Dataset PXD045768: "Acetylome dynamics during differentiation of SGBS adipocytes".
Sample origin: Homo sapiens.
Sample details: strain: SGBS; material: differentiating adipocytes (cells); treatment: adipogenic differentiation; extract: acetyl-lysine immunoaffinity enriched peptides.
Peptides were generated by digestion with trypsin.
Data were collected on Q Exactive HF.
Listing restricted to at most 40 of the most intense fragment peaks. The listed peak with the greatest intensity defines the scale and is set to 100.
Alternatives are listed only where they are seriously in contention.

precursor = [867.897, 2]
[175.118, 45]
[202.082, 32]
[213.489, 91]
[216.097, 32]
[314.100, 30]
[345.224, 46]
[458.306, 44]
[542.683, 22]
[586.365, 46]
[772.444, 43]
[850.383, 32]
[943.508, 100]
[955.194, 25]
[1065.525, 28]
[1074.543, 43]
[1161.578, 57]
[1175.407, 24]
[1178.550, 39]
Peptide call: SNEDQSMGNWQIK(+42.01)R - very high
Mods: acetylation on K13 | Calculated monoisotopic mass: 1733.7791 Da | Share of listed intensity explained: 66% | Bond coverage: 9 of 13 | Source protein: Prelamin-A/C (LMNA, P02545) | Residues: 458-471 | Observed mass: 1733.779 Da | Order taken from the database: S1-N2, E3-Q5, G8-N9
What each peak is:
m/z 175.118: y1+
m/z 345.224: y2+
m/z 458.306: y3+
m/z 586.365: y4+
m/z 772.444: y5+
m/z 943.508: y7+
m/z 1074.543: y8+
m/z 1161.578: y9+
m/z 202.082: b2+
m/z 314.100: b3-NH3+
m/z 216.097: QS internal